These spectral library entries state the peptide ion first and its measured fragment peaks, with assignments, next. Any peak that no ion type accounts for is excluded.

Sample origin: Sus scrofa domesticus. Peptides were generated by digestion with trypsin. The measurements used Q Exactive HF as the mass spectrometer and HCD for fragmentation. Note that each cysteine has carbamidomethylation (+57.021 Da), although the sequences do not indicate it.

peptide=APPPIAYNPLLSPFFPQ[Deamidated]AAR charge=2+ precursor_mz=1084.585
167.1179	6	PP-CO internal
169.0973	35	b2+
173.1283	4	LS-CO internal
175.1187	9	y1+
183.1493	12	PI-CO internal
195.1134	12	PP internal
201.1235	7	LS internal
211.1438	9	PI internal
266.1504	16	b3+
282.1825	6	PIA internal
298.1400	3	PQ[Deamidated]A internal
308.1964	14	PPI internal
317.1931	11	y3+
325.1875	3	NPL internal
363.2052	6	b4+
379.2346	20	PPIA internal
405.2494	24	PPPI internal
448.2913	6	a5+
476.2880	18	b5+
519.3303	6	a6+
542.3016	14	PPIAY internal
543.2919	27	y5+
547.3301	12	b6+
656.3385	15	PPIAYN internal
690.3600	6	y6+
710.3802	10	b7+
807.4037	3	b8-NH3+
824.4292	13	b8+
934.4750	38	y8+
1000.5383	48	y18++
1001.0367	72	y18++ isotope
1021.5081	36	y9+
1049.0626	23	y19++
1049.5641	35	y19++ isotope
1134.5946	14	y10+
1147.6372	4	b11+
1247.6842	8	y11+
1344.7336	100	y12+
1441.7548	4	y13-NH3+
1458.7732	38	y13+
1621.8401	28	y14+
1622.8417	33	y14+ isotope
1692.8859	20	y15+
1693.8763	24	y15+ isotope
1805.9553	8	y16+
1903.0134	32	y17+
2000.0751	63	y18+
Confidence: high